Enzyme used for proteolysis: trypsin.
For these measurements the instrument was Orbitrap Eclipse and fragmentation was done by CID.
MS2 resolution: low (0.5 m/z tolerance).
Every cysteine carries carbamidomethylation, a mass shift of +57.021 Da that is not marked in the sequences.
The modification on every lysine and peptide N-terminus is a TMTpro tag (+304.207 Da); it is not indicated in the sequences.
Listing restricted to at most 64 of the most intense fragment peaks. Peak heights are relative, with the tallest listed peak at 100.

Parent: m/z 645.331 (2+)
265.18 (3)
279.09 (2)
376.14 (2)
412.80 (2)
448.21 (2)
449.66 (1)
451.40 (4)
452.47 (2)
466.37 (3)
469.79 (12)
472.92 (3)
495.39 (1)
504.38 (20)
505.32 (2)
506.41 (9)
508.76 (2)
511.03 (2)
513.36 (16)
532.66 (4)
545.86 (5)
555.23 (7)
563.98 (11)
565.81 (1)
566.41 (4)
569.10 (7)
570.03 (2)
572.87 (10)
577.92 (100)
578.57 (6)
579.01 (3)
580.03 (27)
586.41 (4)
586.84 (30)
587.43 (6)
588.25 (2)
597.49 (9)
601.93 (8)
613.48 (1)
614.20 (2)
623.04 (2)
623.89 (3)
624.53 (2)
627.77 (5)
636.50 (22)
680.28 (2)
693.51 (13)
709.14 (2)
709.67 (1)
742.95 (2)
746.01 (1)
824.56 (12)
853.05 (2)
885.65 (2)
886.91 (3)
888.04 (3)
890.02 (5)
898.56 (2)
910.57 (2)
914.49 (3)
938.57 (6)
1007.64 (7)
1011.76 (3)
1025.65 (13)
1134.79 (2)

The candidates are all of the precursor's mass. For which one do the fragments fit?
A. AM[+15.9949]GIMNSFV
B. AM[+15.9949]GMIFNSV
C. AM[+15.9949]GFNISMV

The answer is A. The b and y ion matches total 10 for A, 6 for B and 4 for C.

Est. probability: 0.95
Peaks accounted for:
  265.18 y2
  466.37 y4
  506.41 b2-NH3
  597.49 y5
  636.50 precursor-H2O++
  693.51 b4
  824.56 b5
  910.57 a6
  914.49 y8
  938.57 b6
  1007.64 b7-H2O
  1025.65 b7